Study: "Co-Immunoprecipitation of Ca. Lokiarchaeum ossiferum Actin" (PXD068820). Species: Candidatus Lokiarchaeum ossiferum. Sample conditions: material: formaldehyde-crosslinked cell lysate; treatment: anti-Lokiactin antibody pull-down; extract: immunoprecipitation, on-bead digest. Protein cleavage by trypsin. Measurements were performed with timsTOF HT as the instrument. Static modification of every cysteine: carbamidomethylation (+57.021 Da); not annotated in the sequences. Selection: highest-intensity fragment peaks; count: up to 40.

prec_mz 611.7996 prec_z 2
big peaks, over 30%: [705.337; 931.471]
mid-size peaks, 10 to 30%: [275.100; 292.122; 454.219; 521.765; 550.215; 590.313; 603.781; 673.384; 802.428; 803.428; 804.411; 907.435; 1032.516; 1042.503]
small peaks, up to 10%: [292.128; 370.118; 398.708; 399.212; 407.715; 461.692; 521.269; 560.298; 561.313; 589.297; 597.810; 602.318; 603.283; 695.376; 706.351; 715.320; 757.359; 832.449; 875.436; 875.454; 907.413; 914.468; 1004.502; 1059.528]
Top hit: YQEELDAAVGK - 99%
Error: -2.5 ppm | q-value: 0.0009 | Neutral mass: 1221.585 Da
Marked peaks: b2-NH3 275.100; b2 292.128; y10-H2O^2 521.269; b4 550.215; y6 560.298; precursor-NH3^2 603.283; y7 673.384; y8 802.428; y9 931.471; y10-NH3 1042.503; y10 1059.528
Looks chimeric with: TLKGETTTEAVDAATAEK, charge 3, m/z 612.65; its peaks: y6 590.313; y7 705.337; y8 804.411; b10 1032.516